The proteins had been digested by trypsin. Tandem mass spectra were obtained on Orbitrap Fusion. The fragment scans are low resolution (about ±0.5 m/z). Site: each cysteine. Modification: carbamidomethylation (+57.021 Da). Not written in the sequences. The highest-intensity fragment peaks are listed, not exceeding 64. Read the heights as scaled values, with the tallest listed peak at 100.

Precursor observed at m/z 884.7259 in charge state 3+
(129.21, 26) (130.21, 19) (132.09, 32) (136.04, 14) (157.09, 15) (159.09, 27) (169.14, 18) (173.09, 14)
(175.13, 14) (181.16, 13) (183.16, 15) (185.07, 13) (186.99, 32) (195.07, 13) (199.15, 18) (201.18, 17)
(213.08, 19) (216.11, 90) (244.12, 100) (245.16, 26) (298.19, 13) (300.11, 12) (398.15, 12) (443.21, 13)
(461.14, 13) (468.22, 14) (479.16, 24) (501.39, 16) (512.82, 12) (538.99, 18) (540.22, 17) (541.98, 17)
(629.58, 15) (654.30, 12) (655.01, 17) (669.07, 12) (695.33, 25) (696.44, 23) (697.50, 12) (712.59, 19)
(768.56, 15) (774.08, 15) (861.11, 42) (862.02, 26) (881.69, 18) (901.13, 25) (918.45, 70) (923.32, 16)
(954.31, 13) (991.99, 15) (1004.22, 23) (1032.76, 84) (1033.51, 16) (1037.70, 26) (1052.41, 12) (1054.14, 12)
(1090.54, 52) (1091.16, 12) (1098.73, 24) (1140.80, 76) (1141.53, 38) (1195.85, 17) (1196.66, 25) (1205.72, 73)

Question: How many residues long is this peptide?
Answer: 23 residues in total.

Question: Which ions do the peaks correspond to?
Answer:
175.13  y1
479.16  y4
695.33  y6
923.32  y8
654.30  y11^2+
768.56  y13^2+
512.82  y13^3+
861.11  y14^2+
1004.22  y17^2+
1032.76  y18^2+
1140.80  y20^2+
244.12  b2
157.09  y1-H2O
461.14  y4-H2O
216.11  a2
159.09  Imm-W

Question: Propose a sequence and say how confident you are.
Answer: GWETDGGDLWEVLDRLDSEGCSR
Estimated probability: 99%

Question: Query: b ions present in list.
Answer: b2.

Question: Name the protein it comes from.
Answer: Phosphoribosyl isomerase A (priA, I7G8S0), residues 163 to 185.

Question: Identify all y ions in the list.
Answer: y1, y4, y6, y8, y11, y13, y14, y17, y18 and y20.

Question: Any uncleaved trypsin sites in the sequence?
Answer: 1 missed, following R15.